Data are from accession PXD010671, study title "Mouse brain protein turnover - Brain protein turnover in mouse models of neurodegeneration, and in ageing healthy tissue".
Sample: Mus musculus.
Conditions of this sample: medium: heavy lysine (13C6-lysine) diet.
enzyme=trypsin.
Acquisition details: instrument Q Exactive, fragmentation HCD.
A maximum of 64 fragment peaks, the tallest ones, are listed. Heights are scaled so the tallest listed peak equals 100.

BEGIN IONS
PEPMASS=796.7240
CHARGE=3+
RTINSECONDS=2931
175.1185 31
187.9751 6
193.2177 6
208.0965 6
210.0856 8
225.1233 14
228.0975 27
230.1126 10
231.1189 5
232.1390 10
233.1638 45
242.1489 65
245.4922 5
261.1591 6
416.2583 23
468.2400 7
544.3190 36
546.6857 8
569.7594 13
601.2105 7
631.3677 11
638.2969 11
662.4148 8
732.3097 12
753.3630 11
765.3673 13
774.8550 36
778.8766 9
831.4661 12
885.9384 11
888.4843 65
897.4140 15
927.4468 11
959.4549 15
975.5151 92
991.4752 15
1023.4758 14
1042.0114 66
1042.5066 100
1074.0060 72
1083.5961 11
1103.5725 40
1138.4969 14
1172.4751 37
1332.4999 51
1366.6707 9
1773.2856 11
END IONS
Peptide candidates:
- IQTQM(+15.99)DVVNAFQSGSSIQGALR + a sodium ion in place of a proton (+21.982 Da) (site open) - 90%
Protein's organism: Mus musculus; Precursor neutral mass: 2387.150 Da
Annotation:
m/z 175.12: y1
m/z 225.12: b2-NH3
m/z 230.11: internal QT
m/z 242.15: b2
m/z 416.26: y4
m/z 544.32: y5
m/z 831.47: y8
m/z 885.94: y17^2
m/z 888.48: y9
m/z 959.45: y18^2
m/z 975.52: y10
m/z 1023.48: y19^2
m/z 1042.01: y20-CH4SO^2
m/z 1042.51: y20-CH4SO^2 13C
m/z 1074.01: y20^2
m/z 1103.57: y11
m/z 1138.50: b10